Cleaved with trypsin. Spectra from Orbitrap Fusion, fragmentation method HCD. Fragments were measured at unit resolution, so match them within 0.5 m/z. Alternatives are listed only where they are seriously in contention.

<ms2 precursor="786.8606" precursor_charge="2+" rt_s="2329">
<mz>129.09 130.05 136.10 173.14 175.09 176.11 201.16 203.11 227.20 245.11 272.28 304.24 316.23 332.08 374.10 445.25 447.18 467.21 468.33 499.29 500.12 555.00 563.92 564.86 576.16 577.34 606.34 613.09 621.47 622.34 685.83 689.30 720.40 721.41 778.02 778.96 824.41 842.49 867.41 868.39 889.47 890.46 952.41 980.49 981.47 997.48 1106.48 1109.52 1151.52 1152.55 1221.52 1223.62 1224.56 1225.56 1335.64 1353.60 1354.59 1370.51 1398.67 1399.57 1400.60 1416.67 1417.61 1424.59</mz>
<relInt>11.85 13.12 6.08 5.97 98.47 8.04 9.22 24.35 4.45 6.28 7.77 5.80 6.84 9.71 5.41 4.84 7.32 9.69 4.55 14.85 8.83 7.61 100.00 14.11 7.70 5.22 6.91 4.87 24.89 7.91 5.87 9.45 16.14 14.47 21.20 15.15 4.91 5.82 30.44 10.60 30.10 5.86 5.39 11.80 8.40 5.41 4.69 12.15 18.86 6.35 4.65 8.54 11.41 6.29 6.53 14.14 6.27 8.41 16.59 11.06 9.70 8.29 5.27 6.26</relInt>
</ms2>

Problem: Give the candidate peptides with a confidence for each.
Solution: MAEDELFNRYER
Conf.: confident, 99%

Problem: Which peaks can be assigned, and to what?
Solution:
136.10: immonium Y
175.09: y(1) or a(2)
203.11: b(2)
332.08: b(3)
447.18: b(4)
467.21: y(3)
499.29: y(7)++
563.92: y(8)++
576.16: b(5)
606.34: y(4)-NH3
621.47: y(9)++
685.83: y(10)++
689.30: b(6)
720.40: y(5)-NH3
778.02: precursor-H2O++
867.41: y(6)-NH3
868.39: y(6)-NH3 isotope
980.49: y(7)-NH3
981.47: y(7)-NH3 isotope
997.48: y(7)
1106.48: b(9)
1109.52: y(8)-NH3
1223.62: y(9)-H2O
1224.56: y(9)-NH3
1225.56: y(9)-NH3 isotope
1353.60: y(10)-NH3
1354.59: y(10)-NH3 isotope
1370.51: y(10) or a(11)
1398.67: b(11)
1399.57: b(11) isotope
1424.59: y(11)-NH3

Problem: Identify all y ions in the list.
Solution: y3, y7, y8, y9 and y10.